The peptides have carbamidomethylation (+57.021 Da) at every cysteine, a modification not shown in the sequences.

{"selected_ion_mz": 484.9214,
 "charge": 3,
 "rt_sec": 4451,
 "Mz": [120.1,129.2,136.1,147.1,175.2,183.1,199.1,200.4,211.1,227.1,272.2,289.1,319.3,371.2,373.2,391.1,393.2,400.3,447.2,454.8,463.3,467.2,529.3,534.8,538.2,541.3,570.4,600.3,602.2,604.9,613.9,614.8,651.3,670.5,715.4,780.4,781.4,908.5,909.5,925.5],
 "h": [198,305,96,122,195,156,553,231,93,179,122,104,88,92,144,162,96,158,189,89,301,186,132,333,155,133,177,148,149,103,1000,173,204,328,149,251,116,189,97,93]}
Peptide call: LLSACKELFSER (0.99)
Molecular formula: C63H105N17O20S | Calculated monoisotopic mass: 1451.7443 Da | Mass error: -1.3 ppm | Share of listed intensity explained: 57% | Bonds covered: 10 of 11 | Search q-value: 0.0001 | Source protein: Gem-associated protein 5 (Gemin5, Q8BX17) | Protein positions: 1342-1353 | Protein's organism: Mus musculus
Ions assigned:
120.1  F immonium
175.2  y1
199.1  a2
227.1  b2
373.2  y3-H2O
391.1  y3
454.8  y7²⁺
534.8  y8²⁺
538.2  y4
570.4  y9²⁺
604.9  y10-H2O²⁺
613.9  y10²⁺
651.3  y5
670.5  y11²⁺
780.4  y6
781.4  y6 isotope
908.5  y7
909.5  y7 isotope

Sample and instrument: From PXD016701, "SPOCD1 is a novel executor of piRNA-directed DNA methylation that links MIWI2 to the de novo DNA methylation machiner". This one is from Mus musculus. Recorded for this sample: material: foetal testis; time: embryonic day 16.5; genotype: Spocd1 HA-tagged (Spocd1HA/+); treatment: benzonase; extract: anti-HA immunoprecipitation. Digestion of the proteins employed trypsin. Run on Orbitrap Fusion Lumos, fragmented with HCD. Fragment tolerance: 0.5 m/z.